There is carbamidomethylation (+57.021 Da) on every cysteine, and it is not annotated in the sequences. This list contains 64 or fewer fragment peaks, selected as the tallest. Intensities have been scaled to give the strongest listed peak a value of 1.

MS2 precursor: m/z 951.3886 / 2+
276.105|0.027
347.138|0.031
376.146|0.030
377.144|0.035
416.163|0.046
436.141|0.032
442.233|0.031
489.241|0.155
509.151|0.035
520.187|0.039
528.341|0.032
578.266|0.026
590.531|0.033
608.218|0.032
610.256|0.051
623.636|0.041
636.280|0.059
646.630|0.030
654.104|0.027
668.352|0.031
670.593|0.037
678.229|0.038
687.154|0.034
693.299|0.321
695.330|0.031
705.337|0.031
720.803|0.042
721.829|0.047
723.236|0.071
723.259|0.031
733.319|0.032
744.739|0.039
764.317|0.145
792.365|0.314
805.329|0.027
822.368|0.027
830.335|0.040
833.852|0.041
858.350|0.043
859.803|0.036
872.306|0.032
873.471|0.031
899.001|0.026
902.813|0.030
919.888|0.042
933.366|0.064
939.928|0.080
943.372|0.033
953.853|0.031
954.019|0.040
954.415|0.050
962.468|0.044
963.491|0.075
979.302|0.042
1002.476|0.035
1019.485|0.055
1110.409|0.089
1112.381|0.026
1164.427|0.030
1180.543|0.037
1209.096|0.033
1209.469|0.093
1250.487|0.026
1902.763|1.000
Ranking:
1. DAGMSTCCGGIVGM[+15.9949]GEQR - near certain
Modifications: oxidation on M14
Elemental formula: C71H120N24O29S4
Matched intensity: 36%
Bonds covered: 10 of 17
Protein: Biotin synthase (bioB, B8H640)
Organism: Caulobacter vibrioides
Order taken from the database: D1-A2, G3-M4, T6-C7, G10-I11, G15-R18
Ion assignments: y6 (693.299) | y7 (792.365) | y4 (489.241) | y14(2+) (764.317) | b12 (1209.469) | b11 (1110.409) | b7 (723.236) | y5 (636.280) | y10 (1019.485) | y9 (962.468) | y16(2+) (858.350) | b10-18 (979.302) | y13(2+) (720.803) | y10-17 (1002.476) | internal-AGMS (347.138)

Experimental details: Source organism: Caulobacter vibrioides NA1000. Recorded for this sample: strain: NA1000; medium: PYE. Digestion enzyme: trypsin. Tandem mass spectra were obtained on timsTOF Pro.